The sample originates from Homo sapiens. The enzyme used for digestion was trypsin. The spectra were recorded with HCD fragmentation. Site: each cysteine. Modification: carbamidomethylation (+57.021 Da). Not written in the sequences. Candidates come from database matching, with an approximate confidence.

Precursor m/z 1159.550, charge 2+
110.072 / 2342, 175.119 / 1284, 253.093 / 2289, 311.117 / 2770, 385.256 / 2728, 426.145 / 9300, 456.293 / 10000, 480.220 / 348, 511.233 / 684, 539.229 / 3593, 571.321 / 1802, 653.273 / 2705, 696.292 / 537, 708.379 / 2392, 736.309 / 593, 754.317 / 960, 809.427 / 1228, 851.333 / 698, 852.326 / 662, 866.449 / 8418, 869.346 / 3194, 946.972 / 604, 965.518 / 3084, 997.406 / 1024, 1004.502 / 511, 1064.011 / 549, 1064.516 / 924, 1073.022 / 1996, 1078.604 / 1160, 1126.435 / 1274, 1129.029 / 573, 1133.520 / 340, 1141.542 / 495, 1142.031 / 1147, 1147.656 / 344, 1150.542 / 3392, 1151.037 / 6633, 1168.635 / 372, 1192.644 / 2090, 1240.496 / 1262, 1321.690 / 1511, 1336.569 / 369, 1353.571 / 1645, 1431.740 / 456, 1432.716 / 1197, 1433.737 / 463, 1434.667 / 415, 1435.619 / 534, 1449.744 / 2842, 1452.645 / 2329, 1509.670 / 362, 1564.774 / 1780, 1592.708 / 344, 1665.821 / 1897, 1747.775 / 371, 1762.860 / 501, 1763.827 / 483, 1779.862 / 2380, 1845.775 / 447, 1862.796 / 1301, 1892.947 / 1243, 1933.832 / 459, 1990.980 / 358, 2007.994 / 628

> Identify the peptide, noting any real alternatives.
[Acetyl]-MHDLNTDQENLVGTHDAPIR - 99%

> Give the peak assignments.
175.119 → y1
385.256 → y3
456.293 → y4
571.321 → y5
708.379 → y6
809.427 → y7
866.449 → y8
965.518 → y9
1078.604 → y10
1192.644 → y11
1321.690 → y12
1449.744 → y13
1564.774 → y14
1665.821 → y15
1779.862 → y16
1892.947 → y17
946.972 → y17²⁺
1073.022 → y19²⁺
311.117 → b2
426.145 → b3
539.229 → b4
653.273 → b5
754.317 → b6
869.346 → b7
997.406 → b8
1240.496 → b10
1353.571 → b11
1452.645 → b12
1509.670 → b13
1747.775 → b15
1862.796 → b16
1933.832 → b17
1431.740 → y13-H2O
1432.716 → y13-NH3
1064.011 → y19-H2O²⁺
1064.516 → y19-NH3²⁺
736.309 → b6-H2O
851.333 → b7-H2O
852.326 → b7-NH3
1435.619 → b12-NH3
1592.708 → b14-H2O
1845.775 → b16-NH3
511.233 → a4
1150.542 → precursor-H2O²⁺
1151.037 → precursor-NH3²⁺
253.093 → internal-HD
480.220 → internal-HDLN
110.072 → immonium H